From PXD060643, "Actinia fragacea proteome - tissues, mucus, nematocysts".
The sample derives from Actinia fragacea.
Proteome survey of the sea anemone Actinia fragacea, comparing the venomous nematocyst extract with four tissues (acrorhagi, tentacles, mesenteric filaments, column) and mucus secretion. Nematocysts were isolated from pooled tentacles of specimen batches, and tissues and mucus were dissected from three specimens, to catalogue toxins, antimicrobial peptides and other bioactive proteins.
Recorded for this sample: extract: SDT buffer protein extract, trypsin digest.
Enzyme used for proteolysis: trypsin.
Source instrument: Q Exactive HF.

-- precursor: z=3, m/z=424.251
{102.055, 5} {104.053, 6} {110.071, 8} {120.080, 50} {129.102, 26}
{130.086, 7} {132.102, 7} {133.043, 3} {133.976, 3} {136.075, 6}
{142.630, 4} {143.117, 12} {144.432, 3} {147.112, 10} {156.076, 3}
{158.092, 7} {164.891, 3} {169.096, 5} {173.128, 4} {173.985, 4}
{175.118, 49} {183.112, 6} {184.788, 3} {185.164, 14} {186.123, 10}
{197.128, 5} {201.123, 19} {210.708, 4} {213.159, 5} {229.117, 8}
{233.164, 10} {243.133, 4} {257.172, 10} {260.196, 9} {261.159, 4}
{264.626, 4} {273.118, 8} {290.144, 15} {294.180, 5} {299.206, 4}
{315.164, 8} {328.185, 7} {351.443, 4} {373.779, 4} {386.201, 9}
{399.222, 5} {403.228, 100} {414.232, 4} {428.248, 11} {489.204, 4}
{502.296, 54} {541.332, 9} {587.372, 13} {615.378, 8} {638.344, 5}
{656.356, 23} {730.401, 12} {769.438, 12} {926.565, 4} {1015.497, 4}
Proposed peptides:
1. GKELIDLVLDR | firm, 99%
Calculated mass: 1269.7293 Da
Explained intensity: 60%
Cleavages seen: 9 of 10
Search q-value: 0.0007
Protein match: Tubulin alpha chain (LOC116296994, A0A6P8HZX0)
Location: 111-121
Peptide ends: one end was not made by the enzyme
Residues whose order the peaks leave open: G1-K2
Ions assigned: 102.055: E immonium | 158.092: y_1-NH3 | 169.096: b_2-NH3 | 175.118: y_1 | 185.164: int(LV-CO) | 186.123: b_2 | 201.123: int(ID-CO) | 213.159: int(LV) | 229.117: int(ID) | 243.133: int(EL) | 273.118: y_2-NH3 | 290.144: y_2 | 315.164: b_3 | 328.185: int(DLV) | 386.201: y_3-NH3 | 403.228: y_3 | 428.248: b_4 | 502.296: y_4 | 541.332: b_5 | 615.378: y_5 | 638.344: b_6-H2O | 656.356: b_6 | 730.401: y_6 | 769.438: b_7